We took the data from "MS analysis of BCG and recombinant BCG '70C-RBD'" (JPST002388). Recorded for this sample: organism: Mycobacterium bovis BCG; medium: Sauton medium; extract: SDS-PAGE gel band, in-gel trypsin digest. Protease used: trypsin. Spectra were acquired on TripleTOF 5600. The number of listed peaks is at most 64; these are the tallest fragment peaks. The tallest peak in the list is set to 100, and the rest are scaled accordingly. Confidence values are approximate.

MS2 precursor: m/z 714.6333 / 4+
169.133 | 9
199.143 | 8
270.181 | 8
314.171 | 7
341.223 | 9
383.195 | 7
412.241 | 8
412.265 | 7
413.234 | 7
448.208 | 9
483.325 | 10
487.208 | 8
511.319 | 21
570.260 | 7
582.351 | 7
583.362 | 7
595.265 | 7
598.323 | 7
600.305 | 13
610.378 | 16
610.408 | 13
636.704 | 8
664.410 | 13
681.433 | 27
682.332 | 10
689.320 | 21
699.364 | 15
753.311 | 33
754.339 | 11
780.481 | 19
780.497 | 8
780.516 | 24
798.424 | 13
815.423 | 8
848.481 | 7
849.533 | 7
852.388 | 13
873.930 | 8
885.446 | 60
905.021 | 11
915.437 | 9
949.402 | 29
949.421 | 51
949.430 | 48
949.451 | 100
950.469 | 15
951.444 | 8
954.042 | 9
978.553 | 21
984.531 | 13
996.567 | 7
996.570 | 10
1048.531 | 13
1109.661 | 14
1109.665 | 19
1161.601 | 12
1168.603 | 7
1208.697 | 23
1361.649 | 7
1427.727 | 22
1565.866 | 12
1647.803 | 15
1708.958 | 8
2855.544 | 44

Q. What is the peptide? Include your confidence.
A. VVAQLVAVSELVTNAAEIVPVSAM(ox)TGDR
Estimated probability: 0.99

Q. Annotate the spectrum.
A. 949.451 = y9 | 885.446 = y9-CH4SO | 2855.544 = prec | 753.311 = y7 | 681.433 = b7 | 1208.697 = b12 | 511.319 = b5 | 978.553 = b10-H2O | 689.320 = y7-CH4SO | 610.378 = b6 | 950.469 = y9 13C | 1647.803 = y16 | 1109.661 = b11 | 852.388 = y8 | 664.410 = b7-NH3 | 1048.531 = y10 | 1161.601 = y11 | 1565.866 = b16 | 996.570 = b10 | 483.325 = a5 | 448.208 = y4 | 341.223 = QLV internal | 199.143 = b2 | 270.181 = b3 | 780.497 = b8 | 873.930 = y17(2+) | 815.423 = y16-H2O(2+) | 1361.649 = y13 | 314.171 = AEI internal | 595.265 = y5 | 413.234 = AEIV internal | 849.533 = b9-H2O